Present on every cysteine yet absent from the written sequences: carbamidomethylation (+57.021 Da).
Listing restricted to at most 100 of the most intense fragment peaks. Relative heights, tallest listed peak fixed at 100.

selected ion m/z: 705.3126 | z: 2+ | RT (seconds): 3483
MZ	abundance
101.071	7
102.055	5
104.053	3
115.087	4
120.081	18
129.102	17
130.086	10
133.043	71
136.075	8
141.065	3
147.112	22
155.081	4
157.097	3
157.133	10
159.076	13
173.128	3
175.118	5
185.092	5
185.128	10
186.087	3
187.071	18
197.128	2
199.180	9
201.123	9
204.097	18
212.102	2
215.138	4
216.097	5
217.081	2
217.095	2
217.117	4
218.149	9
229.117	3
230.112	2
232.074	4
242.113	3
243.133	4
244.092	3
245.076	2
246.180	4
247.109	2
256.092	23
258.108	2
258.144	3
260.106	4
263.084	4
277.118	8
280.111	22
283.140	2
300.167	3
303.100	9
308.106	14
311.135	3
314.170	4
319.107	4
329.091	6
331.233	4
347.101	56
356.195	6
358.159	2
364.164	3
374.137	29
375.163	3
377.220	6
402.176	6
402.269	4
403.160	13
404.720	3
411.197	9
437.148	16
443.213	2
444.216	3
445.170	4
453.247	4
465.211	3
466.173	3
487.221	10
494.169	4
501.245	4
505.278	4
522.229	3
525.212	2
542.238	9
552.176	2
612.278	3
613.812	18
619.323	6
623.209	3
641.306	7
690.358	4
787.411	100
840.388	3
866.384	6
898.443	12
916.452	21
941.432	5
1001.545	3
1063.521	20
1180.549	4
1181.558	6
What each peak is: y1 +K 147.112 | y2 +V 246.180 | y3 +M 377.220 | y4 +Q 505.278 | y5 +N 619.323 | y6 +A 690.358 | y7 +P 787.411 | y8 +E 916.452 | y9 +F 1063.521 | y10++ +C 612.278 | b2 +N[Deamidated]A 187.071 | b3 +C 347.101 | b4 +F 494.169 | b5 +E 623.209 | y1-H2O 129.102 | y1-NH3 130.086 | y8-H2O 898.443 | b3-H2O 329.091 | a2 159.076 | a3 319.107 | a4 466.173 | int PAN 283.140 | int PANQ 411.197 | int CFE 437.148 | int PANQM 542.238 | int PANQMV 641.306 | immonium Q 101.071 | immonium E 102.055 | immonium M 104.053 | immonium F 120.081 | immonium C(cam) 133.043
Putative peptide: N[Deamidated]ACFEPANQMVK
Posterior probability: 0.99
Lower-ranked matches: n/a
Molecular formula: C59H92N16O20S2
Precursor error: -0.6 ppm
Explained intensity: 55%
Bond coverage: 10 of 11

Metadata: Organism: Homo sapiens. Sample details: method: strong cation exchange fractionation; extract: strong cation exchange peptide fraction; fraction: SCX fraction 2. MS2 fragmentation method: HCD.